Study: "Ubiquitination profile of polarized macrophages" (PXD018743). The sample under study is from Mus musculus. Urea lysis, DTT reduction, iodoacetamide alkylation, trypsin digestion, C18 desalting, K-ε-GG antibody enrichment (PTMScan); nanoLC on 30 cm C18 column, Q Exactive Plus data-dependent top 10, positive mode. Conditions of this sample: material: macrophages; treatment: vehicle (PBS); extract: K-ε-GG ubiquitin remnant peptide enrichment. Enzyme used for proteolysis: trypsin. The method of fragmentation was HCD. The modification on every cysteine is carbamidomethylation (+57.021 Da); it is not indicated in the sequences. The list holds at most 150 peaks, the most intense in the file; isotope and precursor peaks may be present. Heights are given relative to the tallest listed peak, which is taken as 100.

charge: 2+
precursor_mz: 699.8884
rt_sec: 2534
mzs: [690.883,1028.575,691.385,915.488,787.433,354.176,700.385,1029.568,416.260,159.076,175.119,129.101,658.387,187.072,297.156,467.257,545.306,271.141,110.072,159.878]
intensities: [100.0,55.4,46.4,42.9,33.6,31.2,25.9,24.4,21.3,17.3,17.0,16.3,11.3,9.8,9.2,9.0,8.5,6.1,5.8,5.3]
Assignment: QK[GG]LQELELQR
Est. probability: 0.99
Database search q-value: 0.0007
Protein match: A-kinase anchoring protein 17A (Akap17a, A0AAA9WW07)
Position in protein: 332-341
Taxon: Mus musculus
Fragment ions:
mz,ion
175.119,y1
416.260,y3
545.306,y4
658.387,y5
787.433,y6
915.488,y7
1028.575,y8
354.176,b2-NH3
467.257,b3-NH3
690.883,prec-H2O^2
691.385,prec-H2O^2 M+1